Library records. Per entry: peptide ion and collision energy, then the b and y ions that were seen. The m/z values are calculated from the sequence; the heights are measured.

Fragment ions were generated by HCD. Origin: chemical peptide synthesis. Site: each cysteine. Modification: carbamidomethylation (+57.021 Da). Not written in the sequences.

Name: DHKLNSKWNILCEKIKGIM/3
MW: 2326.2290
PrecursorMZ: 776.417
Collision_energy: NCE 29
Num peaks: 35
150.058 24 y1
253.093 100 b2
263.142 7 y2
320.164 2 y3
381.188 23 b3
412.225 6 b7^2
448.259 24 y4
489.759 5 y8^2
494.272 17 b4
505.264 15 b8^2
546.301 5 y9^2
562.286 21 b9^2
608.315 7 b5
618.828 41 b10^2
659.865 4 y11^2
675.370 33 b11^2
689.438 7 y6
695.347 4 b6
752.904 5 y12^2
755.385 13 b12^2
818.480 12 y7
819.906 6 b13^2
823.442 10 b7
860.468 6 y14^2
883.954 12 b14^2
917.489 22 y15^2
940.496 14 b15^2
974.031 41 y16^2
978.511 32 y8
1004.543 9 b16^2
1033.054 5 b17^2
1038.079 44 y17^2
1089.596 7 b18^2
1091.595 24 y9
1204.679 5 y10

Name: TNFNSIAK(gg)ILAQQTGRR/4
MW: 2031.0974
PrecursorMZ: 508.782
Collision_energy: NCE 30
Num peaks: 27
130.085 2 y3^3
175.119 5 y1
216.098 28 b2
310.514 1 y8^3
363.166 4 b3
373.207 7 y6^2
408.725 50 y7^2
428.921 12 y10^3
452.600 18 y11^3
465.267 100 y8^2
477.209 1 b4
489.289 1 y4
490.295 5 y12^3
519.306 9 y13^3
521.809 99 y9^2
557.320 5 y14^3
564.241 8 b5
606.343 12 y15^3
617.348 2 y5
642.878 40 y10^2
677.325 3 b6
678.397 94 y11^2
734.939 21 y12^2
748.362 3 b7
778.455 42 y13^2
835.476 24 y14^2
990.500 2 b8

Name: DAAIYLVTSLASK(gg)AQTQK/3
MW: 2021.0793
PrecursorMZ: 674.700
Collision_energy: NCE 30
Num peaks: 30
147.113 10 y1
187.071 63 b2
258.108 100 b3
275.171 4 y2
371.193 24 b4
376.219 18 y3
452.746 3 y7^2
488.265 6 y8^2
504.278 12 y4
534.256 8 b5
544.807 4 y9^2
575.315 20 y5
588.323 10 y10^2
638.846 22 y11^2
647.340 4 b6
688.381 30 y12^2
744.923 23 y13^2
746.408 2 b7
817.453 19 y6
826.454 58 y14^2
874.465 3 b16^2
882.996 18 y15^2
904.485 37 y7
918.515 12 y16^2
954.033 18 y17^2
975.522 43 y8
1088.606 15 y9
1175.638 14 y10
1276.686 27 y11
1375.754 7 y12

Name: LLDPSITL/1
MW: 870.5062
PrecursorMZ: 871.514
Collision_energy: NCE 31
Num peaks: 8
227.175 28 b2
233.150 17 y2
342.202 64 b3
346.234 16 y3
526.287 52 b5
530.318 100 y5
639.371 49 b6
740.419 21 b7

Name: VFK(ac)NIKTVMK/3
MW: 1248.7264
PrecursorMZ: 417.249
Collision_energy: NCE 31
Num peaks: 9
147.113 76 y1
278.153 45 y2
478.269 33 y4
502.302 76 y8^2
575.836 100 y9^2
606.364 33 y5
719.448 10 y6
833.491 64 y7
873.519 10 b7

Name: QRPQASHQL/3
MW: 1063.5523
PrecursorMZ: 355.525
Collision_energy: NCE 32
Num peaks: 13
132.102 31 y1
191.614 9 b3^2
260.160 16 y2
285.167 31 b2
291.161 3 b5^2
382.220 100 b3
397.219 28 y3
403.207 34 b7^2
484.251 31 y4
510.278 16 b4
555.289 22 y5
581.315 9 b5
668.347 16 b6

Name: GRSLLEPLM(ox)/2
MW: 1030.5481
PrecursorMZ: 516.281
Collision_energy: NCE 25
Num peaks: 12
166.053 82 y1
279.137 7 y2
328.690 1 b6^2
376.190 75 y3
377.216 18 b7^2
414.246 2 b4
433.758 5 b8^2
505.233 6 y4
527.330 16 b5
656.373 100 b6
753.425 5 b7
866.509 88 b8

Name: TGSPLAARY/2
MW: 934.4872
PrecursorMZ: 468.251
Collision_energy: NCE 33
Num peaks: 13
159.076 52 b2
182.081 5 y1
246.108 16 b3
338.182 4 y2
343.161 1 b4
345.700 73 y6^2
389.216 5 y7^2
409.219 19 y3
480.257 100 y4
593.341 72 y5
690.393 97 y6
777.425 14 y7
834.447 14 y8

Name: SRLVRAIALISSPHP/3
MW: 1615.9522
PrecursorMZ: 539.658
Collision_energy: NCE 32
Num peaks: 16
116.071 15 y1
253.130 3 y2
306.701 1 b5^2
350.182 1 y3
434.280 2 b8^2
490.822 19 b9^2
524.246 2 y5
547.364 9 b10^2
590.880 14 b11^2
612.394 1 b5
634.396 100 b12^2
637.330 1 y6
682.922 8 b13^2
683.431 6 b6
687.417 2 y13^2
751.452 20 b14^2

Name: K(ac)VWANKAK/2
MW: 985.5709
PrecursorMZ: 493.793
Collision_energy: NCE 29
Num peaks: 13
147.113 7 y1
218.150 6 y2
270.181 29 b2
346.245 3 y3
359.206 3 y6^2
385.221 2 b6^2
456.261 7 b3
460.288 7 y4
527.298 4 b4
531.325 18 y5
717.404 100 y6
816.473 14 y7
840.473 5 b7

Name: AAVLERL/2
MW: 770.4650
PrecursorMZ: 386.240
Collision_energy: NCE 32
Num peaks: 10
132.102 2 y1
143.081 21 b2
242.150 6 b3
265.668 1 y4^2
288.203 11 y2
315.203 1 y5^2
417.246 54 y3
530.330 100 y4
629.398 62 y5
700.435 14 y6